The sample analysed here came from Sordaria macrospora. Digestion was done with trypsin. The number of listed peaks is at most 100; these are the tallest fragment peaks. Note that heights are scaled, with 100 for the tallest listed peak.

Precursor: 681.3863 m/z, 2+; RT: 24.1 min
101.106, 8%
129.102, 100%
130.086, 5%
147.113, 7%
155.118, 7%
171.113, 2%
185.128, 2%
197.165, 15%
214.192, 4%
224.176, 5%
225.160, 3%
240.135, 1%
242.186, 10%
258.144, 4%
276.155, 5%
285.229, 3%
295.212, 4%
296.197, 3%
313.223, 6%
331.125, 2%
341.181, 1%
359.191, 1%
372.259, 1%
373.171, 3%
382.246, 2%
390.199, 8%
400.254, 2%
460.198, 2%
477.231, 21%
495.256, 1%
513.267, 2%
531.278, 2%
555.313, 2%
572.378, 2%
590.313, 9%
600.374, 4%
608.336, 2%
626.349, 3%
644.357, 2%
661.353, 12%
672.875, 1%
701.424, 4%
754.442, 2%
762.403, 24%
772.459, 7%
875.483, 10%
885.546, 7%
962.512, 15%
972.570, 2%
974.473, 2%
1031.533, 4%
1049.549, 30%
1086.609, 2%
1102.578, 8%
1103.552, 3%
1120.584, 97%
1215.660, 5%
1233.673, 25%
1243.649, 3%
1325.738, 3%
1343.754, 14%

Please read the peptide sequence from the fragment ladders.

With m/z 681.3863 and charge 2+, the precursor has a neutral mass of 1360.758 Da.

y-ion series, C-terminus onward, starting at 19.018 (water plus a proton):
y1 147.113: +128.095 = K
y2 276.155: +129.042 = E
y3 390.199: +114.044 = N
y4 477.231: +87.032 = S
y5 590.313: +113.082 = L/I
y6 661.353: +71.040 = A
y7 762.403: +101.050 = T
y8 875.483: +113.080 = L/I
y9 962.512: +87.029 = S
y10 1049.549: +87.037 = S
y11 1120.584: +71.035 = A
y12 1233.673: +113.089 = L/I
Subtracting the last y ion from MH+: 128.09 = K

b-ion ladder, read starting at the N-terminus, from a single proton (1.007):
b2 242.186: +241.179 = a mass that would fit K + L/I
b3 313.223: +71.037 = A
b4 400.254: +87.031 = S
b6 600.374: +200.120 = a mass that would fit L/I + S, or T + V
b7 701.424: +101.050 = T
b8 772.459: +71.035 = A
b9 885.546: +113.087 = L/I
b10 972.570: +87.024 = S
b11 1086.609: +114.039 = N
b12 1215.660: +129.051 = E
Gap between the last b ion and the whole peptide (MH+, less water): 128.09 = K

The peptide comes out as KIASSLTALSNEK, calculated mass 1360.756 Da. Telling L from I takes more than these masses.

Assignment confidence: 0.99
Fragment assignments: 101.106 a1; 129.102 y1-H2O; 130.086 y1-NH3; 147.113 y1; 185.128 int IA; 214.192 a2; 224.176 b2-H2O; 225.160 b2-NH3; 242.186 b2; 258.144 y2-H2O; 276.155 y2; 285.229 a3; 295.212 b3-H2O; 296.197 b3-NH3; 313.223 b3; 331.125 int SNE; 359.191 int IASS; 372.259 a4; 373.171 y3-NH3; 382.246 b4-H2O; 390.199 y3; 400.254 b4; 460.198 y4-NH3; 477.231 y4; 572.378 a6; 590.313 y5; 600.374 b6; 608.336 b12^2+; 661.353 y6; 672.875 p-NH3^2+; 701.424 b7; 754.442 b8-H2O; 762.403 y7; 772.459 b8; 875.483 y8; 885.546 b9; 962.512 y9; 972.570 b10; 1031.533 y10-H2O; 1049.549 y10; 1086.609 b11; 1102.578 y11-H2O; 1103.552 y11-NH3; 1120.584 y11; 1215.660 b12; 1233.673 y12